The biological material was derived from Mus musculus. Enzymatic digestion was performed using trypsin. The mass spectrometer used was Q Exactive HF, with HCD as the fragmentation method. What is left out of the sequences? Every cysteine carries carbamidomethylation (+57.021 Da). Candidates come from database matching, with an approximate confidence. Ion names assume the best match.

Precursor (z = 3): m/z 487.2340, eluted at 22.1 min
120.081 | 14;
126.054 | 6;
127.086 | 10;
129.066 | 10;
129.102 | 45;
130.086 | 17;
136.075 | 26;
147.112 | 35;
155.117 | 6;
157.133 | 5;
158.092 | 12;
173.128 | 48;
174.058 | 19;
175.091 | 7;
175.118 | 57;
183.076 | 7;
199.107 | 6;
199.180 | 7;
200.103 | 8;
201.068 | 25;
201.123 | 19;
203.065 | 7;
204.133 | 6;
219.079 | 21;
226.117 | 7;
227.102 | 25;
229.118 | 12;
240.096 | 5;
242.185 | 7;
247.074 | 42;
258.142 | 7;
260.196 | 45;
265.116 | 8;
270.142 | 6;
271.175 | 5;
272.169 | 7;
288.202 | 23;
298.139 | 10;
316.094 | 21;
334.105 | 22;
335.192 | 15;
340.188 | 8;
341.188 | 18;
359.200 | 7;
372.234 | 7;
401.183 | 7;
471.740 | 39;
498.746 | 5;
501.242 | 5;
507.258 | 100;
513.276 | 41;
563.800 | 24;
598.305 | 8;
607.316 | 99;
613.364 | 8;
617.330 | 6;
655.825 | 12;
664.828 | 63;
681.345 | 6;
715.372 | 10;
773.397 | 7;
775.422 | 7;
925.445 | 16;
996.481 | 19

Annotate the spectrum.
| m/z | ion |
|---|---|
| 175.12 | y1+ +R |
| 359.20 | y3+ +PS |
| 513.28 | y5+ +PG |
| 335.19 | y6++ +R |
| 471.74 | y9++ +GSE |
| 507.26 | y10++ +A |
| 563.80 | y11++ +I |
| 607.32 | y12++ +S |
| 664.83 | y13++ +D |
| 247.07 | b2+ +MD |
| 334.11 | b3+ +S |
| 158.09 | y1-NH3+ |
| 341.19 | y3-H2O+ |
| 200.10 | y4-NH3++ |
| 925.45 | y9-NH3+ |
| 996.48 | y10-NH3+ |
| 498.75 | y10-NH3++ |
| 598.31 | y12-H2O++ |
| 655.83 | y13-H2O++ |
| 316.09 | b3-H2O+ |
| 219.08 | a2+ |
| 129.07 | int AG |
| 173.13 | int SI-CO |
| 201.12 | int SI |
| 203.07 | int DS |

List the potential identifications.
1. MDSIAGSERPGPSR | near certain

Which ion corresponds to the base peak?
m/z 507.258, ion y10++, the last 10 residues (AGSERPGPSR), charge 2+.

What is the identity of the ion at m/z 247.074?
Peak at m/z 247.074, assigned b2+: the first 2 residues (MD), charge 1+.

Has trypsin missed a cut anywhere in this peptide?
No missed cleavages.

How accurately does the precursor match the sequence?
The calculated m/z is 487.2368, so the error is -5.7 ppm.